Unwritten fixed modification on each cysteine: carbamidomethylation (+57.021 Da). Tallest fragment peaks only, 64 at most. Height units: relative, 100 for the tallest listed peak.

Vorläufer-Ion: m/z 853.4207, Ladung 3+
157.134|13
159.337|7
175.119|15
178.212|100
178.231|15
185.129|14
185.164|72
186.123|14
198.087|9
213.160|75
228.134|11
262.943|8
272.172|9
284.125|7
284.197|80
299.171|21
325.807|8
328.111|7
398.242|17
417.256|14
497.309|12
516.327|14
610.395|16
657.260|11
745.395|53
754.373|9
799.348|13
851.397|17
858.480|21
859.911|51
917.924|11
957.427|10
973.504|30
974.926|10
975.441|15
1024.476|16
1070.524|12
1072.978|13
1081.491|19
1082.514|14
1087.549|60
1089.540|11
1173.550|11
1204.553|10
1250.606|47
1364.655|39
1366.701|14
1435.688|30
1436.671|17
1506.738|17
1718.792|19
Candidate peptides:
  VIAINVDDPDAANYNDINDVK[GG]R (confident)
Protein: Inorganic pyrophosphatase (PPA1, Q15181) | Protein positions: 156-177 | Neutral mass: 2557.240 Da | Order taken from the database: V1-I2, P9-D10, N18-D19
Peak assignments: {"IA-CO internal": 157.13, "y1": 175.12, "IA internal": 185.13, "a2": 185.16, "b2": 213.16, "IN internal": 228.13, "PDA internal": 284.13, "b3": 284.20, "AIN internal": 299.17, "DDP internal": 328.11, "AINV internal": 398.24, "y2": 417.26, "y3": 516.33, "b6": 610.40, "y5": 745.40, "y14-NH3^2": 851.40, "y6": 858.48, "y14^2": 859.91, "y7": 973.50, "y16^2": 974.93, "y17^2": 1024.48, "y8-NH3": 1070.52, "y18-NH3^2": 1072.98, "y18^2": 1081.49, "y8": 1087.55, "y20^2": 1173.55, "y9": 1250.61, "y10": 1364.66, "y11": 1435.69, "y12": 1506.74, "y14": 1718.79}

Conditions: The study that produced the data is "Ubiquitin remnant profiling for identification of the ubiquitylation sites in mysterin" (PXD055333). The sample was prepared from Homo sapiens. Sample conditions: strain: HEK293T; material: cells; genotype: mysterin RING finger mutant (H4014N) overexpression; extract: K-ε-GG ubiquitin remnant peptide enrichment. The peptides result from digestion with trypsin. Acquisition details: instrument Orbitrap Fusion Lumos, fragmentation HCD.